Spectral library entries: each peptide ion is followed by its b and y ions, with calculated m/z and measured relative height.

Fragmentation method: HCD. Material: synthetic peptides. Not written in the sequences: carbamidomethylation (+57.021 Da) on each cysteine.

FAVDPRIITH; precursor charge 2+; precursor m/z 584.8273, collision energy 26
(736.446 | 1.00) y6;
(156.077 | 0.78) y1;
(368.727 | 0.53) y6++;
(1013.578 | 0.45) b9;
(219.113 | 0.40) b2;
(433.208 | 0.32) b4;
(475.775 | 0.26) y8++;
(257.124 | 0.25) y2;
(912.530 | 0.21) b8;
(851.473 | 0.19) y7;
(950.542 | 0.18) y8;
(511.293 | 0.17) y9++;
(318.181 | 0.08) b3;
(426.240 | 0.05) y7++;
(1021.579 | 0.05) y9;
(370.208 | 0.04) y3;
(799.446 | 0.03) b7;
(686.362 | 0.02) b6;
(507.293 | 0.01) b9++

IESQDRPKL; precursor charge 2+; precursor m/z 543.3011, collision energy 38
(843.468 | 1.00) y7;
(972.511 | 0.46) y8;
(243.134 | 0.23) b2;
(513.351 | 0.18) y4;
(628.378 | 0.14) y5;
(954.500 | 0.12) b8;
(756.436 | 0.10) y6;
(357.250 | 0.07) y3;
(477.754 | 0.06) b8++;
(422.238 | 0.04) y7++;
(486.759 | 0.04) y8++;
(132.102 | 0.03) y1;
(260.197 | 0.03) y2;
(330.166 | 0.02) b3;
(729.353 | 0.02) b6

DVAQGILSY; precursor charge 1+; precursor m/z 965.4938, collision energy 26
(584.304 | 1.00) b6;
(471.220 | 0.68) b5;
(697.388 | 0.42) b7;
(680.361 | 0.24) y6;
(784.420 | 0.22) b8;
(414.198 | 0.19) b4;
(751.398 | 0.12) y7;
(215.103 | 0.10) b2;
(286.140 | 0.10) b3;
(552.303 | 0.09) y5;
(269.113 | 0.07) y2;
(382.197 | 0.06) y3;
(495.281 | 0.02) y4

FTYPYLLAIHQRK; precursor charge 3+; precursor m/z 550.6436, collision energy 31
(619.872 | 1.00) y10++;
(701.404 | 0.51) y11++;
(752.453 | 0.26) y6;
(249.123 | 0.17) b2;
(865.537 | 0.16) y7;
(571.346 | 0.15) y9++;
(568.331 | 0.14) y4;
(681.415 | 0.12) y5;
(751.928 | 0.10) y12++;
(489.814 | 0.09) y8++;
(978.621 | 0.08) y8;
(431.272 | 0.06) y3;
(1141.684 | 0.05) y9;
(433.272 | 0.04) y7++;
(147.113 | 0.02) y1;
(284.669 | 0.02) y4++;
(303.214 | 0.02) y2;
(376.730 | 0.02) y6++;
(1238.737 | 0.02) y10

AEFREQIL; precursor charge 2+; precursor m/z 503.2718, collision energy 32
(805.457 | 1.00) y6;
(658.388 | 0.50) y5;
(201.087 | 0.34) b2;
(934.499 | 0.05) y7;
(403.232 | 0.04) y6++;
(348.155 | 0.03) b3

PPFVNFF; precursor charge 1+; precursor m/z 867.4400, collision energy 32
(342.181 | 1.00) b3;
(441.250 | 0.95) b4;
(555.293 | 0.56) b5;
(770.387 | 0.35) y6;
(702.361 | 0.33) b6;
(195.113 | 0.16) b2;
(313.155 | 0.10) y2;
(427.198 | 0.05) y3;
(166.086 | 0.04) y1

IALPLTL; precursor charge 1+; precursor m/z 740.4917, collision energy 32
(443.286 | 1.00) y4;
(233.150 | 0.41) y2;
(185.128 | 0.25) b2;
(395.265 | 0.18) b4;
(556.370 | 0.18) y5;
(298.213 | 0.09) b3;
(346.234 | 0.05) y3

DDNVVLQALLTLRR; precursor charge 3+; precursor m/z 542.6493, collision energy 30
(591.888 | 1.00) y10++;
(542.353 | 0.57) y9++;
(641.422 | 0.26) y11++;
(698.443 | 0.25) y12++;
(345.104 | 0.15) b3;
(231.061 | 0.09) b2;
(485.811 | 0.09) y8++;
(444.173 | 0.06) b4;
(175.119 | 0.03) y1;
(421.782 | 0.03) y7++;
(543.241 | 0.01) b5;
(755.957 | 0.01) y13++

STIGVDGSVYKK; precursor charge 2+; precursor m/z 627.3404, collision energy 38
(952.510 | 1.00) y9;
(796.420 | 0.56) y7;
(438.271 | 0.45) y3;
(189.087 | 0.43) b2;
(681.393 | 0.43) y6;
(275.208 | 0.32) y2;
(1065.594 | 0.18) y10;
(895.488 | 0.17) y8;
(359.193 | 0.15) b4;
(147.113 | 0.13) y1;
(537.340 | 0.12) y4;
(624.372 | 0.06) y5;
(476.759 | 0.05) y9++;
(533.301 | 0.03) y10++;
(302.171 | 0.02) b3;
(398.714 | 0.02) y7++;
(448.248 | 0.02) y8++